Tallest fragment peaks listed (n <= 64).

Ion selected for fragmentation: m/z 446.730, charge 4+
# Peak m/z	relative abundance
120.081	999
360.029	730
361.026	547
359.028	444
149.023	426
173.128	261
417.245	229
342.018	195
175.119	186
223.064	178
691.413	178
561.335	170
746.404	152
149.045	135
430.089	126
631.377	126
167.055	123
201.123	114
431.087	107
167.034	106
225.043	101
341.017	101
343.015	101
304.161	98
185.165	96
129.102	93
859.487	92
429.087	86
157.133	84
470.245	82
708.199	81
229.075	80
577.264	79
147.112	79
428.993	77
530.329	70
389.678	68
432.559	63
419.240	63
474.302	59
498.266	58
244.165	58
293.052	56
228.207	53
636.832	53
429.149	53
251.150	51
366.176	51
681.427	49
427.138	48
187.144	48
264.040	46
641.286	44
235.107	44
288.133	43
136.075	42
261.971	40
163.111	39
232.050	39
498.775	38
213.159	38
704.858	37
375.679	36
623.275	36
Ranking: {"FDLHTSSHLDTLLER": "99%"}
Mods: none
Formula: C78H122N22O26
Monoisotopic mass: 1782.8901 Da
Share of listed intensity explained: 28%
Cleavages seen: 9 of 14
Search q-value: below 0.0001
Measured neutral mass: 1782.891 Da
Interpreted peaks: F immonium 120.081; y1 175.119; a2 235.107; y2 304.161; int DLH 366.176; y3 417.245; y12+++ 470.245; y8++ 498.775; y4 530.329; b10++ 577.264; y5 631.377; y12++ 704.858; y6 746.404; y7 859.487

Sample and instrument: The origin of the sample is Homo sapiens. The sample: strain: MOLM-14; material: cells; genotype: NRAS G12C; extract: multiplexed kinase inhibitor bead enrichment. Digested with trypsin. Measured on Q Exactive HF (HCD).